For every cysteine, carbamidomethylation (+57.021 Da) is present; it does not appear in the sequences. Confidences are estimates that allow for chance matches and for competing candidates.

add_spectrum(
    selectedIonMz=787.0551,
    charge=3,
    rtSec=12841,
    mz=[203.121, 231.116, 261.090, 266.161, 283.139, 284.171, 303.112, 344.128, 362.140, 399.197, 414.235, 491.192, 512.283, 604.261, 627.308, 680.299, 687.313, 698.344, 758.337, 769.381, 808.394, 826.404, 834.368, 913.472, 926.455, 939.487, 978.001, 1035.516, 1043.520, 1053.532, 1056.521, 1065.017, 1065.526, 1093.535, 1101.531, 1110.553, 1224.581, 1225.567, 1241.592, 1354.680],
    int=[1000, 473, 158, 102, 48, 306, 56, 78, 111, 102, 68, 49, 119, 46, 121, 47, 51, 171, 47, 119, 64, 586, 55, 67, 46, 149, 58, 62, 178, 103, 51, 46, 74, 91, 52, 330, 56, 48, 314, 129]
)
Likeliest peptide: [+43.0058]-MVMETIEKIMGNLGAADIDHK
Estimated confidence: secure
Molecular formula: C99H167N27O33S3; Precursor mass error: +2.2 ppm; Matched intensity: 87%; Backbone bonds with an ion: 15 of 20; Source protein: Splicing factor 3B subunit 1 (SF3B1, O75533); Protein positions: 867-887; Residues whose order the peaks leave open: M1-V2, T5-K8, H20-K21
Assigned peaks: {"203.12": "int(VM-CO)", "231.12": "int(VM)", "261.09": "int(ME)", "266.16": "y2-H2O+", "284.17": "y2+", "303.11": "int(MGN)", "344.13": "int(MET-H2O)", "362.14": "int(MET)", "399.20": "y3+", "512.28": "y4+", "627.31": "y5+", "698.34": "y6+", "769.38": "y7+", "808.39": "y8-H2O+", "826.40": "y8+", "913.47": "y17++", "939.49": "y9+", "978.00": "y18++", "1035.52": "y10-H2O+", "1043.52": "y19++", "1053.53": "y10+", "1093.54": "y11-NH3+", "1101.53": "b9-NH3+", "1110.55": "y11+", "1241.59": "y12+", "1354.68": "y13+"}

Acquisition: Taxon: Homo sapiens. Sample conditions: strain: LoVo. Digestion: trypsin. For these spectra the fragmentation method was HCD.